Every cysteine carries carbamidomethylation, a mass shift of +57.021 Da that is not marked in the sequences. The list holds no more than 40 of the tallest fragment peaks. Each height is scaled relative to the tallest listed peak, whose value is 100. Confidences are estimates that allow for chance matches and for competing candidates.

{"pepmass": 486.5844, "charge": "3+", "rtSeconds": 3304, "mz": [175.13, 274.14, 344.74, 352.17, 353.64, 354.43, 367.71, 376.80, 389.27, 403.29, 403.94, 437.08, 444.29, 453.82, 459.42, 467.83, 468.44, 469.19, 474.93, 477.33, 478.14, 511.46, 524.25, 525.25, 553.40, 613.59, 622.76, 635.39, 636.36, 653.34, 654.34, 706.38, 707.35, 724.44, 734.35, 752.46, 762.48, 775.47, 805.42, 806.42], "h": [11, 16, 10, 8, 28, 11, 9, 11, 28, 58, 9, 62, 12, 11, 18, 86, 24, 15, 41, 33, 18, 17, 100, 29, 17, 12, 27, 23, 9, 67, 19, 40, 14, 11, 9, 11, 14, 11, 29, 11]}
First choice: TLHPEQVESYVR
P(correct): 99%
Modified residues: none; Theoretical neutral mass: 1456.7310 Da; Precursor error: +0.2 ppm; Cleavages seen: 8 of 11; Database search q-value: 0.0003; Observed mass: 1456.731 Da; Stretches of unproven order: T1-L2, P4-Q6
Labelled peaks:
524.25 y4
467.83 b8++
653.34 y5
437.08 y3
403.29 b7++
706.38 b6
805.42 b7
525.25 y4 M+1
353.64 b6++
622.76 y10++
654.34 y5 M+1
511.46 b9++
274.14 y2
707.35 b6 M+1
806.42 b7 M+1
376.80 y6++
175.13 y1
752.46 y6
344.74 b6-H2O++
734.35 y6-H2O
352.17 b3

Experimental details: Derived from Thermaerobacillus caldiproteolyticus. Conditions of this sample: strain: 1A02591; material: culture supernatant (secretome); medium: casein medium (0.3% casein, 0.2% yeast extract, artificial seawater, pH 7.5); time: 12 h growth at 55°C; extract: TCA/acetone precipitated proteins, trypsin digest; genome: JAEILW000000000. The digesting enzyme was trypsin. For these measurements the instrument was LTQ Orbitrap Elite and fragmentation was done by CID. MS2 resolution: low (0.5 m/z tolerance).